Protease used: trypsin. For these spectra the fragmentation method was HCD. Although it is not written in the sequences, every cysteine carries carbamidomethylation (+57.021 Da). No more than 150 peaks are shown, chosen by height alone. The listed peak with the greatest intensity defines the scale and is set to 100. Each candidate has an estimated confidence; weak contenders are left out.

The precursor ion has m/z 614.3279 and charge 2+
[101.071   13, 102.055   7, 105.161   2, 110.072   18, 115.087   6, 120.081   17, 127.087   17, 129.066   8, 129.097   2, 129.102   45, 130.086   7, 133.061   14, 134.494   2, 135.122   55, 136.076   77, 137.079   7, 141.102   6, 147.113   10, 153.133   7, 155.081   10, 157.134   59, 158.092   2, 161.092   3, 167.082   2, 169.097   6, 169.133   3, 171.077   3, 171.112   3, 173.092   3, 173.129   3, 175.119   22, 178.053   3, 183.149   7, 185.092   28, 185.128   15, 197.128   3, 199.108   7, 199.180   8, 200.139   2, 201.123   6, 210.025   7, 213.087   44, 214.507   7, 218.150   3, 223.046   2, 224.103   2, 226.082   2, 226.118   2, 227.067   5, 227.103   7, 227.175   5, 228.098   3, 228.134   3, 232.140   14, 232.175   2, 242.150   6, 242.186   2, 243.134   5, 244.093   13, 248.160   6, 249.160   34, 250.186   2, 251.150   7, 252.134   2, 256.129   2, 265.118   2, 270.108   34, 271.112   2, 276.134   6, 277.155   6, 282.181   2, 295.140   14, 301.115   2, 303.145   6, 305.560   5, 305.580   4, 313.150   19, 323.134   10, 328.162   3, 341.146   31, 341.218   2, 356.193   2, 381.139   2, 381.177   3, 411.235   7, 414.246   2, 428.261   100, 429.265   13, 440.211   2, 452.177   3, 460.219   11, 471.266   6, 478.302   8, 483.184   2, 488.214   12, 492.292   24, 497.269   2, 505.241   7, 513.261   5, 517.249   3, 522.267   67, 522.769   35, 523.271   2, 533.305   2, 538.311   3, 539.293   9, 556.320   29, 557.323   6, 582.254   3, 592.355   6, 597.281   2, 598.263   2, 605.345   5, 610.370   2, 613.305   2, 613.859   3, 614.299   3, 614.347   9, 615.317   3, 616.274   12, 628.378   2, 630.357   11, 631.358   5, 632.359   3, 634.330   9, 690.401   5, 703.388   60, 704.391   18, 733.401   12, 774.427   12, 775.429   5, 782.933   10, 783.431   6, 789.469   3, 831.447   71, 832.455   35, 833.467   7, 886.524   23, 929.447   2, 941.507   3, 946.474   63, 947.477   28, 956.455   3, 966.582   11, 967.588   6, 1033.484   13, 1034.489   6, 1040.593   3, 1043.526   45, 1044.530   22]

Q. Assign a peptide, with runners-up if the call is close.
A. ALPDGAFQPVGR (confidence 0.99)

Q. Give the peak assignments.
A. Imm-Q (101.07); Imm-F (120.08); a2 (157.13); y1-NH3 (158.09); y1 (175.12); b2 (185.13); y2 (232.14); int(DGA) (244.09); int(PDG) (270.11); int(PDG) 13C (271.11); int(GAF) (276.13); b3 (282.18); int(PDGA) (341.15); y4-NH3 (411.24); y4 (428.26); y4 13C (429.27); int(PDGAF) (488.21); y10-H2O 2+ (513.26); y10 2+ (522.27); y10 2+ 13C (522.77); y10 2+ 13C2 (523.27); y5-NH3 (539.29); y5 (556.32); y5 13C (557.32); int(PDGAFQ) (616.27); y6 (703.39); y6 13C (704.39); y7 (774.43); y7 13C (775.43); y8 (831.45); y8 13C (832.46); y9-NH3 (929.45); y9 (946.47); y9 13C (947.48); y10 (1043.53); y10 13C (1044.53)